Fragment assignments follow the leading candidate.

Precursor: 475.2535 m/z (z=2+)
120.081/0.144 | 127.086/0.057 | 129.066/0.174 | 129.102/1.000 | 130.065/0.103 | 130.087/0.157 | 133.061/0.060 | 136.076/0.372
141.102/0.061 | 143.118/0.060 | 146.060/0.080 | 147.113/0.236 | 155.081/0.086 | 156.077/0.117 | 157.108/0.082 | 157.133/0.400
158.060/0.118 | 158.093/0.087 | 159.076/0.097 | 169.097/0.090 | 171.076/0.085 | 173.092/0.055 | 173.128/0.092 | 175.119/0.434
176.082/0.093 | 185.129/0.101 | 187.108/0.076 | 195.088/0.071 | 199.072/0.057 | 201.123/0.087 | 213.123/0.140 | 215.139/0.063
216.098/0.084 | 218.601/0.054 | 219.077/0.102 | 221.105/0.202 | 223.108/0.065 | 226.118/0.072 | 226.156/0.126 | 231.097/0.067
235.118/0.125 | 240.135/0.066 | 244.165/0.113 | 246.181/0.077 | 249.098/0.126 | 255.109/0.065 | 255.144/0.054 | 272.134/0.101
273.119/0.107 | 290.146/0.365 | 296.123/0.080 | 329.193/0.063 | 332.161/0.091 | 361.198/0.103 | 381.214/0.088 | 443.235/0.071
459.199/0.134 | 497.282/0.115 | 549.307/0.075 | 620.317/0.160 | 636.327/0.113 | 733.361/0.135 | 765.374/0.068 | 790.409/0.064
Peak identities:
m/z 147.113: y1
m/z 381.214: y3
m/z 549.307: y5
m/z 636.327: y6
m/z 765.374: y7
m/z 185.129: b2
m/z 129.102: y1-18
m/z 130.087: y1-17
m/z 201.123: y2-17
m/z 157.133: a2
m/z 332.161: internal PAY
m/z 136.076: Imm-Y
Proposed sequence: AIESPAYAK 0.50 or ALESPAYAK 0.50
Observed mass: 948.492 Da

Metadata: Recorded for this sample: material: conidial surface peptides (trypsin shaving); medium: potato dextrose agar. Cleaved with trypsin. What were the spectra measured on? Q Exactive HF.